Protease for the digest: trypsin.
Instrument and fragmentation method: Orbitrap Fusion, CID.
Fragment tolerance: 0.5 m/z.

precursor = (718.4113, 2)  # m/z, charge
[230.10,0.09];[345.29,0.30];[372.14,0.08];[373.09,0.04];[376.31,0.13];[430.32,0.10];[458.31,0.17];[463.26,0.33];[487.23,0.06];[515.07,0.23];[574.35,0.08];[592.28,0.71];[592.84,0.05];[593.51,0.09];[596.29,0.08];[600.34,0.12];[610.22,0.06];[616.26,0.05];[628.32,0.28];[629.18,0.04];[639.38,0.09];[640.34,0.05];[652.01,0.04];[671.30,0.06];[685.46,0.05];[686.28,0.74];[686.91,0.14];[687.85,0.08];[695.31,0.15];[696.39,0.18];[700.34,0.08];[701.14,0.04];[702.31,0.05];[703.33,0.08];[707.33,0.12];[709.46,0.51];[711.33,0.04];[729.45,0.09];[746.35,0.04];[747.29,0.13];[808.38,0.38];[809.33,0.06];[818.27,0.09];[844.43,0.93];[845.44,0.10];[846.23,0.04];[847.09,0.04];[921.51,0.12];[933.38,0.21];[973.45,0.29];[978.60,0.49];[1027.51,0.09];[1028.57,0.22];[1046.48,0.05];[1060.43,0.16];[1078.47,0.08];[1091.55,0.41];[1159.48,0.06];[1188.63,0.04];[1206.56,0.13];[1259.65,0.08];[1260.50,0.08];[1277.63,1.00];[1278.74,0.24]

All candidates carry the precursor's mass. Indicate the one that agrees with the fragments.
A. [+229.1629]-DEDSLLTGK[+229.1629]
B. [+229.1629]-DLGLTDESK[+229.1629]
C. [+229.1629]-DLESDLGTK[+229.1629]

Answer: B
b and y ions matched to peaks: 5 for A, 16 for B and 6 for C.

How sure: 0.99
Fragment ions: {"y(1)": 376.31, "y(2)": 463.26, "y(3)": 592.28, "y(4)": 707.33, "y(5)": 808.38, "y(6)": 921.51, "y(7)": 978.60, "y(8)": 1091.55, "b(2)": 458.31, "b(4)": 628.32, "b(5)": 729.45, "b(6)": 844.43, "b(7)": 973.45, "b(8)": 1060.43, "y(3)-H2O": 574.35, "b(4)-H2O": 610.22, "b(5)-H2O": 711.33, "a(2)": 430.32, "a(3)": 487.23, "a(4)": 600.34, "b(1) or y(4)-H2O++": 345.29, "parent-H2O++": 709.46, "b(4) iso1": 629.18, "y(5) iso1": 809.33, "b(6) iso1": 845.44}